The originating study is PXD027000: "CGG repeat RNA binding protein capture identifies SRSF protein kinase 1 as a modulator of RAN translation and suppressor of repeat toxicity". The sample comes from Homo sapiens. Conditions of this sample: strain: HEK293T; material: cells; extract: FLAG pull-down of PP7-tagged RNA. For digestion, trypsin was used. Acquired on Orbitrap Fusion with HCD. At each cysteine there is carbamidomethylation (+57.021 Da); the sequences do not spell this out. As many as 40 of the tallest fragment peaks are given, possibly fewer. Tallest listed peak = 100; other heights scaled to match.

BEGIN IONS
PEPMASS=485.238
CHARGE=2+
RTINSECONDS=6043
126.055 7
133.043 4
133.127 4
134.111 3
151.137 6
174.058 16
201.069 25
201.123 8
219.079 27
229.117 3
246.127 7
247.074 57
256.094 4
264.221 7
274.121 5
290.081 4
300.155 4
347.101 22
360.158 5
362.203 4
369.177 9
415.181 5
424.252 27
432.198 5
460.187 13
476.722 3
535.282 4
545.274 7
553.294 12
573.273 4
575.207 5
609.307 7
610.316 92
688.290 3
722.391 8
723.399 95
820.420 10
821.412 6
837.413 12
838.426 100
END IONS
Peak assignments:
* 151.137 = y1 +K(+4)
* 264.221 = y2 +L
* 424.252 = y3 +C
* 553.294 = y4 +E
* 610.316 = y5 +G
* 723.399 = y6 +L
* 362.203 = y6++
* 838.426 = y7 +D
* 247.074 = b2 +MD
* 360.158 = b3 +L
* 133.127 = y1-H2O
* 134.111 = y1-NH3
* 535.282 = y4-H2O
* 820.420 = y7-H2O
* 219.079 = a2
* 476.722 = parent-NH3++
* 201.123 = int(DL-CO)
* 229.117 = int(DL)
* 246.127 = int(CL-CO)
* 274.121 = int(CL)
* 290.081 = int(EC)
* 300.155 = int(LGE)
* 347.101 = int(GEC)
* 415.181 = int(DLGE)
* 460.187 = int(LGEC)
* 133.043 = imm(C(cam))
Leading candidate: MDLGECLK(+4)
Confidence in the match: 0.99
Modified residues: a SILAC label on K8
Chemical formula: C39H64[2H]4N10O14S2
Theoretical neutral mass: 968.4609 Da
From protein: Putative RNA-binding protein Luc7-like 2 (LUC7L2, Q9Y383)
Residues: 54-61
Measured neutral mass: 968.461 Da
Order taken from the database: none